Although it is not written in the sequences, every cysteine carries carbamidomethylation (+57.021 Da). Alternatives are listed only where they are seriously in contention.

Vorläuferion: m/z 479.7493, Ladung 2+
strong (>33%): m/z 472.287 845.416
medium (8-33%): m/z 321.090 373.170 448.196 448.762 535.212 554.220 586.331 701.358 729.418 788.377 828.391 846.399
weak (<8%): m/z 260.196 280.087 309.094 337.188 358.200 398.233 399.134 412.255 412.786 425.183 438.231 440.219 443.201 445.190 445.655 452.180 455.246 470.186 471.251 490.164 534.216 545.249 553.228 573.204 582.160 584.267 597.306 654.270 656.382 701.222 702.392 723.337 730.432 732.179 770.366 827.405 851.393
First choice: IGSDNPVTR
Estimated probability: 0.99
PTMs: none
Calculated mass: 957.4880 Da
Mass error: -4.1 ppm
Intensity explained: 45%
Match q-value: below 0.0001
Precursor neutral mass: 957.484 Da
Residues the ladder does not order: G2-S3, V7-R9
Labelled peaks: 845.416 (y8) | 472.287 (y4) | 586.331 (y5) | 701.358 (y6) | 828.391 (y8-NH3) | 373.170 (b4) | 584.267 (b6) | 827.405 (y8-H2O) | 470.186 (b5-NH3)

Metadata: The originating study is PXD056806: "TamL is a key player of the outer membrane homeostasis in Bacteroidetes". Species sampled: Flavobacterium johnsoniae. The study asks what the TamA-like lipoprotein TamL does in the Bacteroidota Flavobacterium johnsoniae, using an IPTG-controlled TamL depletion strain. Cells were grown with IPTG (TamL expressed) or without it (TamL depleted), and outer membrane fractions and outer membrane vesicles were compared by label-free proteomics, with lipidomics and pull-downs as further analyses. The sample: medium: CYE medium. Proteolysis: trypsin. Measured on timsTOF Pro.